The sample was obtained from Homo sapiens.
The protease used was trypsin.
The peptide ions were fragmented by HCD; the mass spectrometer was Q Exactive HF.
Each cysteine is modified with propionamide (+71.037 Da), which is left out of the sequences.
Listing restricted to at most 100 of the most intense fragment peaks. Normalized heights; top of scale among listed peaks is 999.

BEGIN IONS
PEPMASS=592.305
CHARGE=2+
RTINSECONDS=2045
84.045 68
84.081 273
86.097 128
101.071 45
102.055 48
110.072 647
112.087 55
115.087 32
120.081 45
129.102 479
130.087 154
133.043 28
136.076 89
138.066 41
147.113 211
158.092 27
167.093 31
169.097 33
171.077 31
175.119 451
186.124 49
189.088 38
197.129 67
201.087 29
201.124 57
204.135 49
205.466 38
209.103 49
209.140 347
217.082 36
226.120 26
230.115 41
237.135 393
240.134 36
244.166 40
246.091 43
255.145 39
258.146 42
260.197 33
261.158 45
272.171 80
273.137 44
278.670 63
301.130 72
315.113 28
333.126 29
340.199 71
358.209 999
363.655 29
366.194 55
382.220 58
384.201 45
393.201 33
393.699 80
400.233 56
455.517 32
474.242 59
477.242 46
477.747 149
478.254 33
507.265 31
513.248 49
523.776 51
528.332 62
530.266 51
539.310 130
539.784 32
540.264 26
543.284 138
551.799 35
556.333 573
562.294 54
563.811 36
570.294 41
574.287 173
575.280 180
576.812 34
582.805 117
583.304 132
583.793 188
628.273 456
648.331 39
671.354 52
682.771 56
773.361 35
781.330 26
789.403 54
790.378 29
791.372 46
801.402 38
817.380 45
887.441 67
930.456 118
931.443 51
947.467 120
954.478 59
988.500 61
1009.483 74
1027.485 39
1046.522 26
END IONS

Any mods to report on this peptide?
No reportable modification.

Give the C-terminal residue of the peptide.
Arginine, i.e. R.

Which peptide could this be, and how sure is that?
HVFEDPQRR (99%)

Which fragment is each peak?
{"immonium E-H2O": 84.045, "immonium Q": 101.071, "immonium E": 102.055, "immonium H": 110.072, "immonium R-NH3": 112.087, "immonium F": 120.081, "y1-NH3": 158.092, "y1": 175.119, "a2": 209.140, "int(PQ)": 226.120, "b2": 237.135, "y4++": 278.670, "b3-H2O": 366.194, "int(PQR)": 382.220, "b3": 384.201, "y7++": 474.242, "b4": 513.248, "y8++": 523.776, "y4-NH3": 539.310, "y4": 556.333, "precursor-H2O++": 583.304, "precursor-NH3++": 583.793, "b5": 628.273, "y5": 671.354, "y7-NH3": 930.456, "y7": 947.467, "b8": 1009.483, "y8": 1046.522}